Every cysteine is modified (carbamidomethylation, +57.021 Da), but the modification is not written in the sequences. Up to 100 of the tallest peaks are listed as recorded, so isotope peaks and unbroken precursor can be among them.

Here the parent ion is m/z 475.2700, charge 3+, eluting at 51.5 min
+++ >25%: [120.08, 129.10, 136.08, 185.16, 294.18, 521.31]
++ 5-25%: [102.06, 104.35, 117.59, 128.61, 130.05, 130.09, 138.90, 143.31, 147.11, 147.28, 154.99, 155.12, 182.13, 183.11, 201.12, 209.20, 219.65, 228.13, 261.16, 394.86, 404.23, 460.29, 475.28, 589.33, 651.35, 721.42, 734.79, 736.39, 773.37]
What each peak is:
147.11  y1 +K
294.18  y2 +F
521.31  y4 +VQ
261.16  y4++
721.42  y6 +SI
460.29  b4
589.33  b5 +E
129.10  y1-H2O
130.09  y1-NH3
404.23  y3-H2O
182.13  b2-H2O
183.11  b2-NH3
773.37  b7-NH3
201.12  SI internal
228.13  VQ internal
102.06  imm(E)
120.08  imm(F)
Proposed peptide: KAFLENSIVQFK
Estimated probability: 99%
Alternative assignments: none in contention
Modifications: none
Chemical formula: C67H106N16O18
Calculated mass: 1422.7871 Da
Precursor mass error: +0.8 ppm
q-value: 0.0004

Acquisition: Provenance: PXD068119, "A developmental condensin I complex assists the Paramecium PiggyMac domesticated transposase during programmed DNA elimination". The sample derives from Paramecium tetraurelia. Proteins were digested with trypsin. The instrument was timsTOF Pro 2.